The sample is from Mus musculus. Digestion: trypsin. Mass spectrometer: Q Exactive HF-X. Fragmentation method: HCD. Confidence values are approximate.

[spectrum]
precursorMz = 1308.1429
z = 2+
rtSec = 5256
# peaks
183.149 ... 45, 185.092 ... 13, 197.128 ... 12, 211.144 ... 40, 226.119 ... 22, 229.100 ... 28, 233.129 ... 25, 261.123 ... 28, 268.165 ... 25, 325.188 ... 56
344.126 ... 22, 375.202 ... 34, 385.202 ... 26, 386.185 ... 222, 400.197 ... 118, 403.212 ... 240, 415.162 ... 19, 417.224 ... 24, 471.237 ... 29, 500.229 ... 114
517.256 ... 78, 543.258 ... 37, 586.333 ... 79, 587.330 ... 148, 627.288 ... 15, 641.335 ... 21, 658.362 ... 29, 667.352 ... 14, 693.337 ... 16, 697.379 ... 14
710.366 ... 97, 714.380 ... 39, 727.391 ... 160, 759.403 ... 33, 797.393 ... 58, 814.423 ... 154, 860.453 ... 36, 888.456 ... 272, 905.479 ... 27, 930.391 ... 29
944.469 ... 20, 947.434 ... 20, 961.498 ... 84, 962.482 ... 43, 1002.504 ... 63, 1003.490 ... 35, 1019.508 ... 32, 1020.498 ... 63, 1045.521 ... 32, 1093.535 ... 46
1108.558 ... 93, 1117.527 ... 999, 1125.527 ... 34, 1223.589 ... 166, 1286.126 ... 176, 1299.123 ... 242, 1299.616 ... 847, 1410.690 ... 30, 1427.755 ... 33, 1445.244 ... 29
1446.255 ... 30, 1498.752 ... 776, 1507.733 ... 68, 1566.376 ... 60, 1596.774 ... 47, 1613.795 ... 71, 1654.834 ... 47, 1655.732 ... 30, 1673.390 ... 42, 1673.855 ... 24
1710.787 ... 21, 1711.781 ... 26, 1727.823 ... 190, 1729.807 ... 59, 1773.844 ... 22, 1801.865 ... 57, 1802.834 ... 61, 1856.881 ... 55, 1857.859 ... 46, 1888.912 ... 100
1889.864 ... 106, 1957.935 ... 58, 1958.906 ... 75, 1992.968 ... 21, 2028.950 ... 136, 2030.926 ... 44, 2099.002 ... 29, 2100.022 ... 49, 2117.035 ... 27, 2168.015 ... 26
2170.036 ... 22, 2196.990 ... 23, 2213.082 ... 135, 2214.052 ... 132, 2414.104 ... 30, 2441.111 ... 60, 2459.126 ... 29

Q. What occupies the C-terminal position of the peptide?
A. Arginine [R].

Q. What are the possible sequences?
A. GLPYRATENDIYNFFSPLNPMR, probability 0.99

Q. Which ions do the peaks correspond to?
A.
- 183.149: int LP-CO
- 185.092: int SP
- 211.144: int LP
- 229.100: int PM
- 233.129: int PY-CO
- 261.123: int PY
- 268.165: b3
- 325.188: int PLN
- 385.202: y3-H2O
- 386.185: y3-NH3
- 403.212: y3
- 417.224: int PYR
- 500.229: y4-NH3
- 517.256: y4
- 587.330: b5
- 641.335: b6-NH3
- 658.362: b6
- 693.337: y11 2+
- 710.366: y6-NH3
- 727.391: y6
- 759.403: b7
- 797.393: y7-NH3
- 814.423: y7
- 888.456: b8
- 944.469: y8-NH3
- 961.498: y8
- 1002.504: b9
- 1108.558: y9
- 1117.527: b10
- 1299.123: parent-H2O 2+
- 1299.616: parent-NH3 2+
- 1498.752: y12
- 1507.733: b13
- 1596.774: y13-NH3
- 1613.795: y13
- 1710.787: y14-NH3
- 1711.781: y14-NH3 iso1
- 1727.823: y14
- 1801.865: b15
- 1856.881: y15
- 1888.912: b16
- 1957.935: y16
- 2028.950: y17
- 2099.002: b18
- 2100.022: b18 iso1
- 2168.015: y18-NH3
- 2213.082: b19
- 2441.111: b21